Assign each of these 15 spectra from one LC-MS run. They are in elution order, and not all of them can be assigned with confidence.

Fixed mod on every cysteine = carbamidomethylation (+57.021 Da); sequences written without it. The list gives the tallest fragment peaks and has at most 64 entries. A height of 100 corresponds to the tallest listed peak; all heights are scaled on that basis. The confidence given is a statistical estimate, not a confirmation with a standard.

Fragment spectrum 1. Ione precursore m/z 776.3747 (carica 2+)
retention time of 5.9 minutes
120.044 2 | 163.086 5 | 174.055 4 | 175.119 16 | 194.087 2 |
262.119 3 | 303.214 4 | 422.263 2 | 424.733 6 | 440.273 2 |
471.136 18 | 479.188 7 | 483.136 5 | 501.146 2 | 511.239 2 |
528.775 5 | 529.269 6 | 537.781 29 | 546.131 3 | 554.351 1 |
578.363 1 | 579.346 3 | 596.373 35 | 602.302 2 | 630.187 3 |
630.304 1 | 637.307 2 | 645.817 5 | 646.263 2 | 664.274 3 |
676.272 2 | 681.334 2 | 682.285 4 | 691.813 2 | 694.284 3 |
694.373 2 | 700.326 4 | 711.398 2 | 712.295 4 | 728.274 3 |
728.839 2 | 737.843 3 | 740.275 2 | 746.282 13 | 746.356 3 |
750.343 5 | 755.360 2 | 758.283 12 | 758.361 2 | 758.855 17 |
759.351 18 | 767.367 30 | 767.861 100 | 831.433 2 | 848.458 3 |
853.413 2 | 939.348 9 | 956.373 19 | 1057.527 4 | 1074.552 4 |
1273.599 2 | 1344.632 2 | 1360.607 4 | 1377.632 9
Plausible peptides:
* W(+3.99)ASEPEHDHRKR: 90%
Modifications: oxidation to kynurenine on W1
Chemical formula: C65H98N24O21
Precursor error: +0.7 ppm
Matched intensity: 66%
Order not fixed by the main ion series: P5-E6, H9-R10
What each peak is: 163.086 (a1), 175.119 (y1), 262.119 (b2), 303.214 (y2), 422.263 (internal HRK), 424.733 (y6^2), 479.188 (internal PEHD), 528.775 (y8-18^2), 529.269 (y8-17^2), 537.781 (y8^2), 578.363 (y4-18), 579.346 (y4-17), 596.373 (y4), 602.302 (y9^2), 637.307 (y10-17^2), 645.817 (y10^2), 681.334 (y11^2), 694.373 (y5-17), 711.398 (y5), 767.367 (prec-18^2), 767.861 (prec-17^2), 831.433 (y6-17), 848.458 (y6), 956.373 (b8), 1057.527 (y8-17), 1074.552 (y8), 1273.599 (y10-17), 1344.632 (y11-17), 1360.607 (b11-17), 1377.632 (b11)

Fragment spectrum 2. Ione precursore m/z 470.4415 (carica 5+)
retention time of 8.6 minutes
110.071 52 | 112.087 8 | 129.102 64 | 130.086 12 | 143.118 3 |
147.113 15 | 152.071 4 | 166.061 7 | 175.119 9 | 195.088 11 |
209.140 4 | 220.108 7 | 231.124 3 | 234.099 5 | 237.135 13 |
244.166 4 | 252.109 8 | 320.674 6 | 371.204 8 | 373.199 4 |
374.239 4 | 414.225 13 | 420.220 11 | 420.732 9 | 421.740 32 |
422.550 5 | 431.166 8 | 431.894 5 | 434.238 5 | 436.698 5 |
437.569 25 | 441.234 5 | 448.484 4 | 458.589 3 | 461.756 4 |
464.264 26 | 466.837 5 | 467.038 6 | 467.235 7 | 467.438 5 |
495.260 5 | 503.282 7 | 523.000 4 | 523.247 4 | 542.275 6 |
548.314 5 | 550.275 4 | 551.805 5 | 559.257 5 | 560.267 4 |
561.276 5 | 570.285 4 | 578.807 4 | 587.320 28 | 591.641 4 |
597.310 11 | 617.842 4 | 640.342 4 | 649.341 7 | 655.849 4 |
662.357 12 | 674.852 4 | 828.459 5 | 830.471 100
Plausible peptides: no reliable match

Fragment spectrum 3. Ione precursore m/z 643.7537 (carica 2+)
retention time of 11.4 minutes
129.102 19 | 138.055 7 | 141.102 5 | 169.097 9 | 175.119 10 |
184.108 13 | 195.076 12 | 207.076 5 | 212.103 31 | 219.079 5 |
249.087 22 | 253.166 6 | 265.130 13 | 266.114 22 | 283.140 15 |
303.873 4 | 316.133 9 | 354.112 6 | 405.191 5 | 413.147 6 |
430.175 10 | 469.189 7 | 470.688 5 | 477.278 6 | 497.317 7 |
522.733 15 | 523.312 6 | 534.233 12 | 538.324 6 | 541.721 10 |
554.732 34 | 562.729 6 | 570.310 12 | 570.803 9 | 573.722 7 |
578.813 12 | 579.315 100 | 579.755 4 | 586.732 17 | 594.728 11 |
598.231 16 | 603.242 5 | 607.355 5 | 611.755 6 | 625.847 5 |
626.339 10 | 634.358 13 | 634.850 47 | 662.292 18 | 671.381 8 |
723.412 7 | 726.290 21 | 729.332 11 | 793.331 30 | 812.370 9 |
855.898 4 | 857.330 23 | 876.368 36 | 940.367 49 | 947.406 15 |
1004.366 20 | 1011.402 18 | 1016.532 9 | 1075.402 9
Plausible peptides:
* NPAM(+15.99)MQEMM(+31.99)R: 50%
* NPAM(+15.99)MQEM(+31.99)MR: 40%
What each peak is for the leading candidate: 175.119 (y1), 184.108 (a2), 195.076 (b2-17), 212.103 (b2), 265.130 (b3-18), 266.114 (b3-17), 283.140 (b3), 316.133 (internal PAM(+15.99)), 413.147 (b4-17), 430.175 (b4), 469.189 (y3), 554.732 (y9-64^2), 586.732 (y9^2), 598.231 (y4), 611.755 (prec-64^2), 726.290 (y5), 857.330 (y6), 940.367 (y7-64), 1004.366 (y7), 1011.402 (y8-64), 1075.402 (y8)

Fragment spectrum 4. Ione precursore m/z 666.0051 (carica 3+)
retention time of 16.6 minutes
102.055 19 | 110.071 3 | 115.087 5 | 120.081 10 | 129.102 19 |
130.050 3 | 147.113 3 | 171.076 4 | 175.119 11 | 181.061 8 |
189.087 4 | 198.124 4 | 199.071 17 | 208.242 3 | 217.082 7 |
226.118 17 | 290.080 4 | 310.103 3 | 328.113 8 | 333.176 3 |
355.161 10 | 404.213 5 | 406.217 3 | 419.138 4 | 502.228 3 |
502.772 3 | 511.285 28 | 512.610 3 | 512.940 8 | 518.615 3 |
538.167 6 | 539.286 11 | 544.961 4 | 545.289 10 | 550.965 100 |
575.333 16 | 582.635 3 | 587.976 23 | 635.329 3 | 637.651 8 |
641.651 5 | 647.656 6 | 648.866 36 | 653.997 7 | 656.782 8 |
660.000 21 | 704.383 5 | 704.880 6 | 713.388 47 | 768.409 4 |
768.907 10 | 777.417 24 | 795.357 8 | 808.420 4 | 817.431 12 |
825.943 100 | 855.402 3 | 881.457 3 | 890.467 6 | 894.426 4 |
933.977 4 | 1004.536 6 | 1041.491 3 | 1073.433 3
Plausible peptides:
* ESEPQEFKPIGTAHNRR: 99%
Modifications: none
Chemical formula: C85H134N28O28
Precursor error: +0.6 ppm
Matched intensity: 73%
Order not fixed by the main ion series: P9-I10, G11-R16
What each peak is: 102.055 (a1), 110.071 (imm(H)), 120.081 (imm(F)), 175.119 (y1), 189.087 (a2), 198.124 (internal PQ-28), 199.071 (b2-18), 217.082 (b2), 226.118 (internal PQ), 328.113 (b3-18), 355.161 (internal EPQ), 406.217 (y7^2), 502.228 (internal PQEF), 502.772 (y9-17^2), 511.285 (y9^2), 550.965 (y14^3), 575.333 (y10^2), 648.866 (y11^2), 660.000 (prec-18^3), 704.383 (y12-18^2), 704.880 (y12-17^2), 713.388 (y12^2), 768.409 (y13-18^2), 768.907 (y13-17^2), 777.417 (y13^2), 817.431 (y14-17^2), 825.943 (y14^2), 881.457 (y15-18^2), 890.467 (y15^2), 933.977 (y16^2), 1004.536 (y9-17)

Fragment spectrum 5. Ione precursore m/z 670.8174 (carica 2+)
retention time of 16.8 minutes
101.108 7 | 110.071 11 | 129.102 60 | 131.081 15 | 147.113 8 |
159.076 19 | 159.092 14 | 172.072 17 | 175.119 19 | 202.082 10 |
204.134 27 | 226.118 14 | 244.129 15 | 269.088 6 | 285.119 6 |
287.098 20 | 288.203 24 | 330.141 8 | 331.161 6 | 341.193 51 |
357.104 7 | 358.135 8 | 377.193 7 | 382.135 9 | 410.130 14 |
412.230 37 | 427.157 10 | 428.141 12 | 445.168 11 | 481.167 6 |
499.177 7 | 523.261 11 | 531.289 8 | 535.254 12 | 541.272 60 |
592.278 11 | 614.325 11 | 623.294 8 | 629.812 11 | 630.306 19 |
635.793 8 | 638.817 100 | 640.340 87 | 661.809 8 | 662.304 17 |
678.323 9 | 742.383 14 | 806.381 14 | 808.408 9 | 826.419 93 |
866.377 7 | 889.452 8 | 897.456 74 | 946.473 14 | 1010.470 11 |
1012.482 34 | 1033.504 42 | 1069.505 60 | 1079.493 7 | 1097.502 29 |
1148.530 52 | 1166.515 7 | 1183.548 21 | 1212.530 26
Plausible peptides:
* KDSGFQM(+15.99)NQ(+0.98)LR: 65%
* KDSGFQM(+15.99)N(+0.98)QLR: 35%
What each peak is for the leading candidate: 101.108 (a1), 175.119 (y1), 226.118 (b2-18), 244.129 (b2), 288.203 (y2), 331.161 (b3), 531.289 (y4), 535.254 (b5), 614.325 (y5-64), 638.817 (prec-64^2), 661.809 (prec-18^2), 662.304 (prec-17^2), 678.323 (y5), 742.383 (y6-64), 806.381 (y6), 889.452 (y7-64), 946.473 (y8-64), 1010.470 (y8), 1033.504 (y9-64), 1079.493 (y9-18), 1097.502 (y9), 1148.530 (y10-64), 1166.515 (b10), 1212.530 (y10)

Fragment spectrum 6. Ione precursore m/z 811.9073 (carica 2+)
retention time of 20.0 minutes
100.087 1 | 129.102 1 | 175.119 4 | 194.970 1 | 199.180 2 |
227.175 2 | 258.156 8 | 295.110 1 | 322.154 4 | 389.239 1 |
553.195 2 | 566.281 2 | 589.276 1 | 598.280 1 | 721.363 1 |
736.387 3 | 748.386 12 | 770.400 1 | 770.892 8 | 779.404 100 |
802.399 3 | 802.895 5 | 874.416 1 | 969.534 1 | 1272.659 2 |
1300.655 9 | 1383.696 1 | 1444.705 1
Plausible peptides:
* LLAEKEREMAEM(+15.99)R via the M+1 peak: 90%
Modifications: oxidation on M12
Chemical formula: C66H116N20O23S2
Matched intensity: 81%
Order not fixed by the main ion series: A3-E4, K5-E8, M9-E11
What each peak is: 175.119 (y1), 199.180 (a2), 227.175 (b2), 258.156 (y2-64), 322.154 (y2), 566.281 (y9-64^2), 589.276 (y9-18^2), 598.280 (y9^2), 779.404 (prec-64^2), 802.399 (prec-18^2), 802.895 (prec-17^2), 874.416 (y7-64), 969.534 (b8), 1272.659 (a11), 1300.655 (b11), 1383.696 (b12-64)

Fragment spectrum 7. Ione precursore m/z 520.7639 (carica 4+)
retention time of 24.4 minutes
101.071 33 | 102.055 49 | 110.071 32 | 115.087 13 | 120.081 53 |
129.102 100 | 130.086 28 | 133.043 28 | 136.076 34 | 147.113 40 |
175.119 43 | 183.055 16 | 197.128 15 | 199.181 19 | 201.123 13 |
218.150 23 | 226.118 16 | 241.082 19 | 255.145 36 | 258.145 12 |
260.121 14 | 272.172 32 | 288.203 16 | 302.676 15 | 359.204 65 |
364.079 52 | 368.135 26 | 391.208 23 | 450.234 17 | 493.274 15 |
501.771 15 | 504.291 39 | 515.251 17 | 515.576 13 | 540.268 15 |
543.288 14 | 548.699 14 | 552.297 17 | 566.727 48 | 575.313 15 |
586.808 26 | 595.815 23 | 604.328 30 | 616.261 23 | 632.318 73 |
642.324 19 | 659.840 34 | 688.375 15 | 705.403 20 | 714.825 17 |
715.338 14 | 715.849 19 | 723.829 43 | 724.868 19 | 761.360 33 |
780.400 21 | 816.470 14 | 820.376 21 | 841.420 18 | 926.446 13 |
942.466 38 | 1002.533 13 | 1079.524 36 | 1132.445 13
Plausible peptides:
* FSRLPSKADTSQEICSPR via the M+1 peak: 99%
Modifications: only the fixed ones
Chemical formula: C87H143N27O30S
Matched intensity: 42%
Order not fixed by the main ion series: F1-R3, P5-S6, A8-D9
What each peak is: 101.071 (imm(Q)), 102.055 (imm(E)), 120.081 (imm(F)), 133.043 (imm(C(cam))), 175.119 (y1), 255.145 (y2-17), 260.121 (y4^2), 272.172 (y2), 359.204 (y3), 391.208 (b3), 501.771 (b9^2), 504.291 (b4), 543.288 (b10-18^2), 552.297 (b10^2), 586.808 (b11-18^2), 595.815 (b11^2), 632.318 (y5), 659.840 (b12^2), 688.375 (b6), 715.849 (b13-17^2), 761.360 (y6), 816.470 (b7), 1002.533 (b9)

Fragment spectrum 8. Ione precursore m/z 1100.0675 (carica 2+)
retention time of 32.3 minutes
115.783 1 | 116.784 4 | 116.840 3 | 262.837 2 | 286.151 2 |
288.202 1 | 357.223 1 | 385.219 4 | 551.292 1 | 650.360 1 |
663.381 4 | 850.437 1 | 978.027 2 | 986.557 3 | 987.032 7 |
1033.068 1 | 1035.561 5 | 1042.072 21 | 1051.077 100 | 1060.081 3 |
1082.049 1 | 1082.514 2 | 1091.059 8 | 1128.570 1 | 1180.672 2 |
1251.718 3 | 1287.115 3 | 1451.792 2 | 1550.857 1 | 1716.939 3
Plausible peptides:
* ERVPS(+79.97)VAEAPQLRPAGTAAAK: 90%
Modifications: phosphorylation on S5
Chemical formula: C91H156N29O32P
Precursor error: -0.2 ppm
Matched intensity: 71%
Order not fixed by the main ion series: P4-S5, A7-E8, P10-K21
What each peak is: 286.151 (b2), 357.223 (a3), 385.219 (b3), 551.292 (b5-98), 650.360 (b6-98), 850.437 (b8-98), 978.027 (b20-98^2), 986.557 (y20-98^2), 1035.561 (y20^2), 1051.077 (prec-98^2), 1091.059 (prec-18^2), 1180.672 (y12), 1251.718 (y13), 1451.792 (y15), 1550.857 (y16), 1716.939 (y18-98)

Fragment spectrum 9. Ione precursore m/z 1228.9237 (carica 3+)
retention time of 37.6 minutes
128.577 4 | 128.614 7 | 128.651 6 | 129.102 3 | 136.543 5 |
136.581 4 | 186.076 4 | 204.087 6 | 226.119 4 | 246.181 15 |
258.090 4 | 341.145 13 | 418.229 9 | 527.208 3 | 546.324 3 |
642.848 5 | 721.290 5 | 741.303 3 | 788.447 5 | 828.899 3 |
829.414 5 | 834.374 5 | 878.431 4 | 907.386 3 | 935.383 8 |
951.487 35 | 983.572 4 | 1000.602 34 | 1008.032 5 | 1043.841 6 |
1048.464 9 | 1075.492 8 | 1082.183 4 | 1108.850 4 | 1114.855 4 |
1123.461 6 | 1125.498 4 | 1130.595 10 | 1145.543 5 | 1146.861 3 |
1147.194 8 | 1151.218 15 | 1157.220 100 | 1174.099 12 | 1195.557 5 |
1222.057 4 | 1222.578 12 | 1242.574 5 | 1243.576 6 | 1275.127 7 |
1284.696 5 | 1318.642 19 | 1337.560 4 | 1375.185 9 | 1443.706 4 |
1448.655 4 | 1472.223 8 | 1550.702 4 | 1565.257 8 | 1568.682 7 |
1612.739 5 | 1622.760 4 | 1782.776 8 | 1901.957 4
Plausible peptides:
* VDPQDGEGHLSSDSSSALPFSQSAPQRDELKGDVK via the M+1 peak: 99%
Modifications: none
Chemical formula: C154H243N45O60
Matched intensity: 62%
Order not fixed by the main ion series: P3-Q4, G6-E7, S12-D13, S14-A17, P19-A24, P25-D28, E29-L30, G32-D33, V34-K35
What each peak is: 129.102 (y1-18), 226.119 (internal PQ), 246.181 (y2), 341.145 (internal DPQ), 418.229 (y4), 527.208 (internal PQDGE), 546.324 (y5), 642.848 (y11^2), 741.303 (b7), 788.447 (y7), 907.386 (a9), 935.383 (b9), 951.487 (y17^2), 1008.032 (y18^2), 1048.464 (b10), 1157.220 (y33^3), 1174.099 (y22^2), 1195.557 (y34^3), 1222.578 (prec-18^3), 1275.127 (y24^2), 1284.696 (y11), 1318.642 (y25^2), 1337.560 (b13), 1375.185 (y26^2), 1443.706 (y27^2), 1448.655 (b28^2), 1472.223 (y28^2), 1565.257 (y30^2), 1622.760 (y31^2), 1782.776 (b18), 1901.957 (y17)

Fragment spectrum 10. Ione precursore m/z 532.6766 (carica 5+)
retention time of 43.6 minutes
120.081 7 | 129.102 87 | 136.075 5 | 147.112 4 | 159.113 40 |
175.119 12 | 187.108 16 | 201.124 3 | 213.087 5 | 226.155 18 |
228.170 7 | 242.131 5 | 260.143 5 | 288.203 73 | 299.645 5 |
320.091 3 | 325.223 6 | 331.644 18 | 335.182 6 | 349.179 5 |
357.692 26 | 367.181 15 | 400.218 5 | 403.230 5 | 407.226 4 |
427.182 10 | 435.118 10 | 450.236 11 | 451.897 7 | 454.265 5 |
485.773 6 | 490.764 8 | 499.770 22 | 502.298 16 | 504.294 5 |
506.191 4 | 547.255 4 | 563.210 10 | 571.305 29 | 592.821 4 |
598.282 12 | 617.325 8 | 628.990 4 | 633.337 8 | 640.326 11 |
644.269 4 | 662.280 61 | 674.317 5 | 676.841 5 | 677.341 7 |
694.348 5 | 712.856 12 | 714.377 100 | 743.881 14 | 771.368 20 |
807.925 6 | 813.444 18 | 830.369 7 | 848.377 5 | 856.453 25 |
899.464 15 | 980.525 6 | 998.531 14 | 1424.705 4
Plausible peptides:
* M(+15.99)KGN(+0.98)VDISAPKIEGEMQVPDVDIR via the M+1 peak: 75%
* MKGNVDISAPKIEGEM(+15.99)QVPDVDIR via the M+2 peak: 10%
What each peak is for the leading candidate: 175.119 (y1), 288.203 (y2), 331.644 (b6^2), 349.179 (y6-17^2), 357.692 (y6^2), 400.218 (internal KGN(+0.98)V), 403.230 (y3), 407.226 (y7^2), 427.182 (internal PDVD), 502.298 (y4), 547.255 (b5), 598.282 (b6-64), 617.325 (y5), 644.269 (b6-18), 662.280 (b6), 714.377 (y6), 813.444 (y7)

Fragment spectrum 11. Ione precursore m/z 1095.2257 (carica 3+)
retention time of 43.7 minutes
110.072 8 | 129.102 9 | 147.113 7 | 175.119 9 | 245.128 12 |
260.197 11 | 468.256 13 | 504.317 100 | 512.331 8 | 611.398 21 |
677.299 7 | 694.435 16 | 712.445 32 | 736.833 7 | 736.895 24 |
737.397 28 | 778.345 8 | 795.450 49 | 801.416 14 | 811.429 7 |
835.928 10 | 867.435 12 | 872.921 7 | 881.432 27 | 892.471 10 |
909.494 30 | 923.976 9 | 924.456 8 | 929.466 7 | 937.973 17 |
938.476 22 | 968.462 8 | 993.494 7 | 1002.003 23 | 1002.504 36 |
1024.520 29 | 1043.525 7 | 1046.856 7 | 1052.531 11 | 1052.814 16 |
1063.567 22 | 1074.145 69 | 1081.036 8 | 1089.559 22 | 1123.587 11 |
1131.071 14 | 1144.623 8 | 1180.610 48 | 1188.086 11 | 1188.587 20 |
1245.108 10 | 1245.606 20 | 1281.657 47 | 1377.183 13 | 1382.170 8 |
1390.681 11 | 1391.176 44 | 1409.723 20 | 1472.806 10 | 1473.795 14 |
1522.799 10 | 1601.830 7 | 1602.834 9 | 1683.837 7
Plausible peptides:
* LRNKVTPN(+0.98)GYTLDQCIQTGVDNPGHPFIK: 70%
* LRNKVTPNGYTLDQ(+0.98)CIQTGVDNPGHPFIK: 30%
What each peak is for the leading candidate: 110.072 (imm(H)), 129.102 (y1-18), 147.113 (y1), 245.128 (internal PF), 260.197 (y2), 504.317 (y4), 512.331 (b4), 611.398 (b5), 694.435 (b6-18), 712.445 (b6), 795.450 (y7), 801.416 (b14^2), 872.921 (b15-17^2), 881.432 (b15^2), 892.471 (y8-17), 909.494 (y8), 929.466 (b16-17^2), 937.973 (b16^2), 938.476 (b16^2+i), 993.494 (b17-17^2), 1002.003 (b17^2), 1002.504 (b17^2+i), 1024.520 (y9), 1043.525 (b18-18^2), 1052.531 (b18^2), 1081.036 (b19^2), 1123.587 (y10), 1180.610 (y11), 1188.086 (b21^2), 1188.587 (b21^2+i), 1245.108 (b22^2), 1245.606 (b22^2+i), 1281.657 (y12), 1382.170 (b25-17^2), 1390.681 (b25^2), 1409.723 (y13), 1522.799 (y14), 1601.830 (b14), 1602.834 (b14+i)

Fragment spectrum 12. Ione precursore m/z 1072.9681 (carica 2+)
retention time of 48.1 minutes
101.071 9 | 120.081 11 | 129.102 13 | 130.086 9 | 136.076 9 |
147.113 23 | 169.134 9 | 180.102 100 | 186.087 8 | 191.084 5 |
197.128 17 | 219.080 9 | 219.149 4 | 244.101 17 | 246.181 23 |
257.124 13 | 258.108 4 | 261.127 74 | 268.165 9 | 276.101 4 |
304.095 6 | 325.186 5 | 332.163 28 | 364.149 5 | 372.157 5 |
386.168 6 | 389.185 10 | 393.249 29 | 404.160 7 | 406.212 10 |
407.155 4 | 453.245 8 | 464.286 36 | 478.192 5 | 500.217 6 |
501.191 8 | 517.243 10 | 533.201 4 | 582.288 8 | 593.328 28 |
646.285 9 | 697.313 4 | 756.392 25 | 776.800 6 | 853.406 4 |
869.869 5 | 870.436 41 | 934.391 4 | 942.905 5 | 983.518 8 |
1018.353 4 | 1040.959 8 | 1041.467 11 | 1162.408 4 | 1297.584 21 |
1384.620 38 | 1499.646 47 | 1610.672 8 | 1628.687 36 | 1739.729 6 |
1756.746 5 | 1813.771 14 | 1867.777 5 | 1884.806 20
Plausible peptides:
* LM(+15.99)AGQEDSN(-17.03)GCINYEAFVK: 75%
What each peak is: 101.071 (imm(Q)), 120.081 (imm(F)), 129.102 (y1-18), 130.086 (y1-17), 136.076 (imm(Y)), 147.113 (y1), 186.087 (internal GQ), 191.084 (internal M(+15.99)A-28), 197.128 (b2-64), 219.080 (internal M(+15.99)A), 246.181 (y2), 257.124 (internal AGQ), 258.108 (internal QE), 261.127 (b2), 268.165 (b3-64), 276.101 (internal M(+15.99)AG), 325.186 (b4-64), 332.163 (b3), 364.149 (internal YEA), 386.168 (internal AGQE), 389.185 (b4), 393.249 (y3), 404.160 (internal M(+15.99)AGQ), 407.155 (internal NYE), 453.245 (b5-64), 464.286 (y4), 478.192 (internal NYEA), 500.217 (b5-17), 517.243 (b5), 582.288 (b6-64), 593.328 (y5), 646.285 (b6), 697.313 (b7-64), 756.392 (y6), 853.406 (y7-17), 869.869 (y15-18^2), 870.436 (y7), 934.391 (y17-17^2), 942.905 (y17^2), 983.518 (y8), 1040.959 (prec-64^2), 1041.467 (prec-64^2+i), 1162.408 (b11), 1297.584 (y11), 1384.620 (y12), 1499.646 (y13), 1610.672 (y14-18), 1628.687 (y14), 1739.729 (y15-17), 1756.746 (y15), 1813.771 (y16), 1867.777 (y17-17), 1884.806 (y17)

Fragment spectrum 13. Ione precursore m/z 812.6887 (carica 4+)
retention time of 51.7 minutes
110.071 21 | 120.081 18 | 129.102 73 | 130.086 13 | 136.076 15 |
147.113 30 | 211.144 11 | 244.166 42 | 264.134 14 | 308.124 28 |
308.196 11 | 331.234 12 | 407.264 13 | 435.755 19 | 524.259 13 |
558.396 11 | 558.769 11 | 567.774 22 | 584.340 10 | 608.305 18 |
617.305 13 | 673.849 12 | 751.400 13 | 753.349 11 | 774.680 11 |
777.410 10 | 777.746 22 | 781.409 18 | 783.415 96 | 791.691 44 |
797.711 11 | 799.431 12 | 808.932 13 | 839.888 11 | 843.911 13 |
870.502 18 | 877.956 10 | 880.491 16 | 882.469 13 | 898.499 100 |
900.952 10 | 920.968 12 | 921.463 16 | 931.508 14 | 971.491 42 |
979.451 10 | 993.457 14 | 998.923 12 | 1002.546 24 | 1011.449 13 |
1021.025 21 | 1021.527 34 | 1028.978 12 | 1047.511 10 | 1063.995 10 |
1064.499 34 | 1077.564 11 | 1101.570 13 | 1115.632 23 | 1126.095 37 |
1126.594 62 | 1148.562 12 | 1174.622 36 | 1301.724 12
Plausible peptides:
* VGKGELGSGLPPLVTSADEHSVLAEEDKVAIK via the M+2 peak: 90%
Modifications: none
Chemical formula: C142H237N37O49
Matched intensity: 57%
Order not fixed by the main ion series: V1-L6, G7-L10, S16-H20, S21-V22, E25-D27, K28-V29, A30-I31
What each peak is: 110.071 (imm(H)), 129.102 (a2), 130.086 (y1-17), 147.113 (y1), 211.144 (internal LP), 308.196 (internal LPP), 331.234 (y3), 407.264 (internal PPLV), 558.396 (y5), 584.340 (b6), 783.415 (y22^3), 870.502 (a10), 880.491 (b10-18), 898.499 (b10), 920.968 (y17^2), 921.463 (y17^2+i), 931.508 (y8), 971.491 (y18^2), 1002.546 (y9), 1021.025 (y19^2), 1021.527 (y19^2+i), 1077.564 (y20^2), 1115.632 (y10), 1126.095 (y21^2), 1126.594 (y21^2+i), 1174.622 (y22^2), 1301.724 (y12)

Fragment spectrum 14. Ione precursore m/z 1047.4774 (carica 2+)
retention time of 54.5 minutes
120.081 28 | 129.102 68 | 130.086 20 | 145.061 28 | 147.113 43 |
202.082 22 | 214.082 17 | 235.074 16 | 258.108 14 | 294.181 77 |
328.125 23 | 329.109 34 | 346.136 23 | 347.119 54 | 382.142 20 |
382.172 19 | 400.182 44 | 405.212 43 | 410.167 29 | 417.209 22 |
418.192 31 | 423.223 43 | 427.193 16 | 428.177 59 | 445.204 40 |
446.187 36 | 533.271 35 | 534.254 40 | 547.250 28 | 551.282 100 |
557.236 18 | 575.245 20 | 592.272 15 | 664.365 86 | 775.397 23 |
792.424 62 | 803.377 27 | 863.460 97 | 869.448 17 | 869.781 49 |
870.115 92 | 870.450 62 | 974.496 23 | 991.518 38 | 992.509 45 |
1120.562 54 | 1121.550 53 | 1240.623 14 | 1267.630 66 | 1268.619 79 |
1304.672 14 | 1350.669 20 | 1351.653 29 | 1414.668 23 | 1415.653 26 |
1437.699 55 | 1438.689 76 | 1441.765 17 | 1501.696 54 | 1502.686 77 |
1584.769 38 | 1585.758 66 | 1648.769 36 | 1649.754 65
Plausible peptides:
* GSSNVFSM(+15.99)FEQ(+0.98)AQIQEFK: 50%
* GSSNVFSM(+15.99)FEQAQIQEFK via the M+1 peak: 5%
What each peak is for the leading candidate: 120.081 (imm(F)), 129.102 (y1-18), 130.086 (y1-17), 145.061 (b2), 147.113 (y1), 202.082 (internal SN), 214.082 (b3-18), 235.074 (internal SM(+15.99)), 258.108 (internal QE), 294.181 (y2), 328.125 (b4-18), 329.109 (b4-17), 346.136 (b4), 382.142 (internal FSM(+15.99)), 405.212 (y3-18), 417.209 (a5), 423.223 (y3), 427.193 (b5-18), 428.177 (b5-17), 445.204 (b5), 533.271 (y4-18), 534.254 (y4-17), 551.282 (y4), 575.245 (b6-17), 592.272 (b6), 664.365 (y5), 775.397 (y6-17), 792.424 (y6), 863.460 (y7), 974.496 (y8-18), 992.509 (y8), 1121.550 (y9), 1268.619 (y10), 1351.653 (y11-64), 1415.653 (y11), 1438.689 (y12-64), 1502.686 (y12), 1585.758 (y13-64), 1649.754 (y13)

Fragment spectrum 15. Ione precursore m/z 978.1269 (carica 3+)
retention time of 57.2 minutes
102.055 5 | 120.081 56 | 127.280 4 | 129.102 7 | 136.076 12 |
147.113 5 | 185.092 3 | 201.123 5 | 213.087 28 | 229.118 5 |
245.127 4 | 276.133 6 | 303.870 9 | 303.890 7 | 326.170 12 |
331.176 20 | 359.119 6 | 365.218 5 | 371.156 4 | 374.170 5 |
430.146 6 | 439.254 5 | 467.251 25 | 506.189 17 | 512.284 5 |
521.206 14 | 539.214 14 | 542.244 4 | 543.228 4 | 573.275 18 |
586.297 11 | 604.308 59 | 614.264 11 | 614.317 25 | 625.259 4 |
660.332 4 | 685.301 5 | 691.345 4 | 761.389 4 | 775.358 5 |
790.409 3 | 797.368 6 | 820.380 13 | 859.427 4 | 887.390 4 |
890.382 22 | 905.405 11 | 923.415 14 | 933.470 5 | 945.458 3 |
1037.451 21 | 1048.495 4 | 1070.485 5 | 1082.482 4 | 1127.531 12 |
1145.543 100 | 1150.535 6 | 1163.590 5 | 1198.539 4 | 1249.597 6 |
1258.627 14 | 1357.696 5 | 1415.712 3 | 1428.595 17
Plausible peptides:
* EVYM(+15.99)PSSIFQDDFVIPDISEPGTW(+15.99)K: 45%
* EVYM(+15.99)PSSIFQDDFVIPDISEP(+15.99)GTWK: 25%
What each peak is for the leading candidate: 102.055 (a1), 120.081 (imm(F)), 129.102 (y1-18), 136.076 (imm(Y)), 147.113 (y1), 185.092 (internal PS), 201.123 (a2), 213.087 (internal PD), 229.118 (b2), 245.127 (y4-18^2), 276.133 (internal FQ), 326.170 (internal IPD), 331.176 (y2-18), 359.119 (internal QDD), 371.156 (internal SEPG), 374.170 (b3-18), 439.254 (internal IPDI), 506.189 (internal FQDD), 521.206 (b4-18), 539.214 (b4), 542.244 (internal PDISE), 573.275 (y10^2), 586.297 (y5-18), 604.308 (y5), 660.332 (internal PSSIFQ), 820.380 (y7), 905.405 (b8-18), 923.415 (b8), 933.470 (y8), 1048.495 (y9), 1070.485 (b9), 1127.531 (y10-18), 1145.543 (y10), 1198.539 (b10), 1258.627 (y11), 1357.696 (y12), 1428.595 (b12)

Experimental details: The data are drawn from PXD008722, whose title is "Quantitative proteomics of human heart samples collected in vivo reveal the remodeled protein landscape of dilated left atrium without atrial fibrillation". Material from Homo sapiens was analysed. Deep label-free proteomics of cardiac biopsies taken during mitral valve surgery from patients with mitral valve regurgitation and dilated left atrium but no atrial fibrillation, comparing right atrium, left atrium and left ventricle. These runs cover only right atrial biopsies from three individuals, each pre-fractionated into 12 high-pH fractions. Protease for the digest: trypsin. Mass spectrometer: Q Exactive. Fragmentation method: HCD.